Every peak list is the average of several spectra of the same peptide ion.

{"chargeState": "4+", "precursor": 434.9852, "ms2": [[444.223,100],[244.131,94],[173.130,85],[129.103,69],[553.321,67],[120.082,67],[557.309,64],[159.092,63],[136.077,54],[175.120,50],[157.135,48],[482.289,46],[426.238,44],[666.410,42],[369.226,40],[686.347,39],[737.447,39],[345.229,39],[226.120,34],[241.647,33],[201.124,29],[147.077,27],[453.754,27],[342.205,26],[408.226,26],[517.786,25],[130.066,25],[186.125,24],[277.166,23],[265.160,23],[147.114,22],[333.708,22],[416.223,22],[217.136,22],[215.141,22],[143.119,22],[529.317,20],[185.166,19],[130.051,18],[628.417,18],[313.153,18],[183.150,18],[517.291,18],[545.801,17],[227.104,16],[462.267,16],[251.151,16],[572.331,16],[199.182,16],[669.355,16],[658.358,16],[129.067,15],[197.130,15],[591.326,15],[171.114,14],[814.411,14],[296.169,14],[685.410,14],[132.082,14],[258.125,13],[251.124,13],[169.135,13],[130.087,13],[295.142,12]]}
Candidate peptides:
1) TRGELEQWALAHGLR - 99%
Chemical formula: C76H121N25O22; Calculated mass: 1735.9118 Da; Cleavages seen: 10 of 14
Annotation: b4 = 444.223, y5 = 553.321, b5 = 557.309, immonium W = 159.092, y1 = 175.120, y4 = 482.289, y6 = 666.410, y7++ = 369.226, b6 = 686.347, y7 = 737.447, y3 = 345.229, y4++ = 241.647, y8-NH3++ = 453.754, y9-NH3++ = 517.786, y5++ = 277.166, y6++ = 333.708, a4 = 416.223, a5 = 529.317, y8++ = 462.267, a6 = 658.358, b7 = 814.411

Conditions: The sample was prepared from Escherichia coli. Tandem mass spectra were obtained by HCD.